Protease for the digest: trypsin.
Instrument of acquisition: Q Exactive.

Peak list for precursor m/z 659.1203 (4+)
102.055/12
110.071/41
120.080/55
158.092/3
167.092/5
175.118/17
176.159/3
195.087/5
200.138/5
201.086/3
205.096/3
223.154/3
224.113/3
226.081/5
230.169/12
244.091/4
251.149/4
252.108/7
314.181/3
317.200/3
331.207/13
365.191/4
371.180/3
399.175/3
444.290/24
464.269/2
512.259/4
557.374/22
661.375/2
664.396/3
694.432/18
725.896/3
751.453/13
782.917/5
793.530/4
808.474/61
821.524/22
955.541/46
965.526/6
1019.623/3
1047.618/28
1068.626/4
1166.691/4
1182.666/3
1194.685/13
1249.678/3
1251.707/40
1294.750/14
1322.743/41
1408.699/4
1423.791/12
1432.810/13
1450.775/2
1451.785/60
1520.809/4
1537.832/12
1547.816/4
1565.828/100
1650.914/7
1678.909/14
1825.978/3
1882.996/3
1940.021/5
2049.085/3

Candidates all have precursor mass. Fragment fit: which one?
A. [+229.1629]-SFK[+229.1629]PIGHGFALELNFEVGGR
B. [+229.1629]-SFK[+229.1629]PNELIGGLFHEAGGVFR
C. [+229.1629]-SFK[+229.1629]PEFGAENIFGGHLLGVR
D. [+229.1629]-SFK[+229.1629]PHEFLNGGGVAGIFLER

[+229.1629]-SFK[+229.1629]PEFGAENIFGGHLLGVR, listed as C. Totals of matched b and y ions: 5 for A, 6 for B, 23 for C and 4 for D.

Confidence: secure
Fragment annotation:
102.055,Imm-E
110.071,Imm-H
120.080,Imm-F
158.092,y1-17
167.092,GH-28 internal
175.118,y1
195.087,GH internal
201.086,AE internal
205.096,FG internal
223.154,HL-28 internal
226.081,EN-18 internal
230.169,whole tag
244.091,EN internal
251.149,HL internal
252.108,GGH internal
314.181,y3-17
317.200,b1
331.207,y3
365.191,GGHL internal
399.175,FGGH internal
444.290,y4
464.269,b2
557.374,y5
694.432,y6
751.453,y7
793.530,a3
808.474,y8
821.524,b3
955.541,y9
1019.623,a5
1047.618,b5
1068.626,y10
1166.691,a6
1182.666,y11
1194.685,b6
1251.707,b7
1294.750,a8
1322.743,b8
1423.791,a9
1451.785,b9
1537.832,a10
1547.816,b10-18
1565.828,b10
1650.914,a11
1678.909,b11
1825.978,b12
1882.996,b13
1940.021,b14